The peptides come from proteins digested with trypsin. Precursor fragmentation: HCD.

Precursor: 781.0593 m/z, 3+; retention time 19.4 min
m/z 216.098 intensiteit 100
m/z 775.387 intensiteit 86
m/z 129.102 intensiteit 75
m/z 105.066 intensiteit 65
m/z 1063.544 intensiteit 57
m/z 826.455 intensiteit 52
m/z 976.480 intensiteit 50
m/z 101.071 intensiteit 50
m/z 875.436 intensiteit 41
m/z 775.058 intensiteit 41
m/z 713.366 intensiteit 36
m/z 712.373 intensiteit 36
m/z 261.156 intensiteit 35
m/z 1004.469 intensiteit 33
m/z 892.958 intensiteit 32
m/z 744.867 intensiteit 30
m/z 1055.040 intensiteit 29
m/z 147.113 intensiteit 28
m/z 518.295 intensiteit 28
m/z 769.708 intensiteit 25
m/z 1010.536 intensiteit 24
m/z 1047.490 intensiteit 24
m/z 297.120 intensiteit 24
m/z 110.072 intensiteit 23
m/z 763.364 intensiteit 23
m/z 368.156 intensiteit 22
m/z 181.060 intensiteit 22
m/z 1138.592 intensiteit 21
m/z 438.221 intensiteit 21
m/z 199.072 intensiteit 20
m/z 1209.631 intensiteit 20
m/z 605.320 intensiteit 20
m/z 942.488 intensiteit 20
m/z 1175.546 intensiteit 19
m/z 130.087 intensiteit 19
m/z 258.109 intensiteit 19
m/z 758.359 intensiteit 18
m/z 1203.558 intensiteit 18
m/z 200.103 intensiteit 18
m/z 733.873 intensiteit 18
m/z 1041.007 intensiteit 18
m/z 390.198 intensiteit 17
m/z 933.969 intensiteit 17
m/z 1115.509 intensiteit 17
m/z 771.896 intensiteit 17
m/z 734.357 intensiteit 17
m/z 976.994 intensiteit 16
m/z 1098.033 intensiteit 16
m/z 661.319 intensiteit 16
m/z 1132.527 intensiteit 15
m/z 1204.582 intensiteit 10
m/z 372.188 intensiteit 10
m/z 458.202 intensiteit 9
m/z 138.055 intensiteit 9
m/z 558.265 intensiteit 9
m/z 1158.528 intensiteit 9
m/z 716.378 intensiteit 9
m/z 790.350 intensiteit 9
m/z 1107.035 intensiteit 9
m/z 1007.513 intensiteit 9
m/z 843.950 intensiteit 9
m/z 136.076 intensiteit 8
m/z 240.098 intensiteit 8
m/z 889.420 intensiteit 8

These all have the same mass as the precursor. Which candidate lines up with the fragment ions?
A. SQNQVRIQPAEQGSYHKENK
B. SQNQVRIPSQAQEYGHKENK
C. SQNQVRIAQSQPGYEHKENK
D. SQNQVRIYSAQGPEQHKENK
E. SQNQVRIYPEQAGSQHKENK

Answer: B
The number of matched b and y ions is 15 for A, 26 for B, 16 for C, 15 for D and 15 for E.

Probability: 0.99
Marked peaks: 147.113 (y1), 261.156 (y2), 390.198 (y3), 518.295 (y4), 712.373 (y6), 875.436 (y7), 438.221 (y7^2), 1004.469 (y8), 1132.527 (y9), 1203.558 (y10), 758.359 (y13^2), 892.958 (y15^2), 942.488 (y16^2), 1063.544 (y18^2), 216.098 (b2), 458.202 (b4), 713.366 (b6), 826.455 (b7), 1010.536 (b9), 1138.592 (b10), 1209.631 (b11), 605.320 (b11^2), 733.873 (b13^2), 976.480 (b17^2), 1041.007 (b18^2), 1098.033 (b19^2), 129.102 (y1-H2O), 130.087 (y1-NH3), 372.188 (y3-H2O), 1115.509 (y9-NH3), 558.265 (y9-NH3^2), 933.969 (y16-NH3^2), 1055.040 (y18-NH3^2), 199.072 (b2-NH3), 775.058 (precursor-H2O^3), 775.387 (precursor-NH3^3), 200.103 (internal-QA), 240.098 (internal-QE-H2O), 258.109 (internal-QE), 101.071 (imm. Q), 110.072 (imm. H), 136.076 (imm. Y)